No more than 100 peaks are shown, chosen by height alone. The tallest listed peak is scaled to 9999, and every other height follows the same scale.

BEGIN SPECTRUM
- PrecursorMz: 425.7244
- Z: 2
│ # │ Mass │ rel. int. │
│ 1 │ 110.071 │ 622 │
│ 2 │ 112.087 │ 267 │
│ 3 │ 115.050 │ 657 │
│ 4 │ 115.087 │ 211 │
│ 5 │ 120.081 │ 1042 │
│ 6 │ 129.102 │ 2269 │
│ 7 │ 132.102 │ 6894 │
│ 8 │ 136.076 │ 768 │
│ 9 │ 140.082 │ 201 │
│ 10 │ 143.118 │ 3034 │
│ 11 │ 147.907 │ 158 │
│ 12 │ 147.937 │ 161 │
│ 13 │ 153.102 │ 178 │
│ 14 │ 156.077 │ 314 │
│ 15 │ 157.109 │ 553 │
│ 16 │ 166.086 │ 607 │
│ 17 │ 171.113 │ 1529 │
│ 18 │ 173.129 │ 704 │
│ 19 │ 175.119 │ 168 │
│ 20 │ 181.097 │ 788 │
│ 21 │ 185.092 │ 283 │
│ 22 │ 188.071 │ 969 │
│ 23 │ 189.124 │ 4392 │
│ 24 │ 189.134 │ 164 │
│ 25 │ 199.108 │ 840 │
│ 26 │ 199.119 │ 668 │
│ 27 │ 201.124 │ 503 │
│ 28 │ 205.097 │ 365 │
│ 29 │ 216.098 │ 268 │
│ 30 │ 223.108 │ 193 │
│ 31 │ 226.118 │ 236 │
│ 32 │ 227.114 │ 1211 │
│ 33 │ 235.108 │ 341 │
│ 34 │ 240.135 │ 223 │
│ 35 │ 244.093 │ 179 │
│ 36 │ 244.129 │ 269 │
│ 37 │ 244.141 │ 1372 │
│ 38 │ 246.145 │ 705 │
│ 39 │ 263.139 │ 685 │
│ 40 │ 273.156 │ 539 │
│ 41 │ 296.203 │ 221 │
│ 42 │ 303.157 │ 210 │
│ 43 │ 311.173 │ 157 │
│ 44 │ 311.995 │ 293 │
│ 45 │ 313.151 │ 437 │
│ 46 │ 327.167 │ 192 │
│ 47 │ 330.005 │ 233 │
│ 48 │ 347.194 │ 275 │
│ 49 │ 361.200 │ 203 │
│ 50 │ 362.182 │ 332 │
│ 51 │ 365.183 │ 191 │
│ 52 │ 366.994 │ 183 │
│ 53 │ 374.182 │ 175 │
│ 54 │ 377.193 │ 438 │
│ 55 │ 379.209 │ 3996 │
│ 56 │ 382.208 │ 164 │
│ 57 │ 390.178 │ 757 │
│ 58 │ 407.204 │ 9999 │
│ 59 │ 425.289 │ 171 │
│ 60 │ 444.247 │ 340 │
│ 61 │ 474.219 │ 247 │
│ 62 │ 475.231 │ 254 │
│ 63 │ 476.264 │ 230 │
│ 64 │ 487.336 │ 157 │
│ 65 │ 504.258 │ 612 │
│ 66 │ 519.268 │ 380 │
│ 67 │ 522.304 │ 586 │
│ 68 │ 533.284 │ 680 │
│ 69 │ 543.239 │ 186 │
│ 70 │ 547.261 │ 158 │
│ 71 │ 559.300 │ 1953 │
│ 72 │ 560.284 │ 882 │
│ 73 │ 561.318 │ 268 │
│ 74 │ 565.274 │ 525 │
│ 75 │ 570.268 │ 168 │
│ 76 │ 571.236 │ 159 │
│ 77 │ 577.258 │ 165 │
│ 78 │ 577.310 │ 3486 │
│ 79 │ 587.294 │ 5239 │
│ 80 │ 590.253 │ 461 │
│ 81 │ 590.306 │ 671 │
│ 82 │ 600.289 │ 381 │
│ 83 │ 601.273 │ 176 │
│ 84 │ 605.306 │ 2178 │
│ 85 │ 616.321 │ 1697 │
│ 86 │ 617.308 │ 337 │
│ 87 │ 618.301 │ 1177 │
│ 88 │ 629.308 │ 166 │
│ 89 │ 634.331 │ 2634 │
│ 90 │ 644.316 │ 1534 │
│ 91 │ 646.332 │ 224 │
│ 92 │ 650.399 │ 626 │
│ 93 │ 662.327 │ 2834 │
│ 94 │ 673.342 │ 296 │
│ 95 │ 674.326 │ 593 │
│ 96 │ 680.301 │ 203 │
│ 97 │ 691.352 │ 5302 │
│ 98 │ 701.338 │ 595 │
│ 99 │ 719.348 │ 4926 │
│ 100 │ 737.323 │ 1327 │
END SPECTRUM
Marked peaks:
132.102 → y1 +L
189.124 → y2 +G
246.145 → y3 +G
347.194 → y4 +T
444.247 → y5 +P
244.141 → b2 +RS
407.204 → b3 +Y
504.258 → b4 +P
605.306 → b5 +T
303.157 → b5^2+
662.327 → b6 +G
719.348 → b7 +G
171.113 → y2-18
227.114 → b2-17
390.178 → b3-17
587.294 → b5-18
644.316 → b6-18
701.338 → b7-18
379.209 → a3
476.264 → a4
577.310 → a5
634.331 → a6
691.352 → a7
115.050 → int GG
181.097 → int PT-18
199.108 → int PT
216.098 → int TGG
313.151 → int PTGG
112.087 → imm R-17
136.076 → imm Y
Sequence: RSYPTGGL (0.99)
Elemental formula: C37H59N11O12 | Monoisotopic mass: 849.4345 Da | Matched intensity: 66% | Backbone bonds with an ion: 6 of 7 | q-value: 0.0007 | Taxon: Caenorhabditis elegans | Observed mass: 849.434 Da

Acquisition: In terms of species, the sample is from Caenorhabditis elegans. Recorded for this sample: strain: syp-4::ha(ie29); gfp::cosa-1(meIs8); genotype: HA-tagged SYP-4, GFP-tagged COSA-1; material: meiotic nuclei from germline; time: young adult (48 hours after L1); medium: peptone-enriched nematode growth medium with E. coli OP50; treatment: bait: anti-HA antibody (SYP-4::HA); extract: anti-HA immunoprecipitation, in-gel digestion. Digestion of the proteins employed chymotrypsin.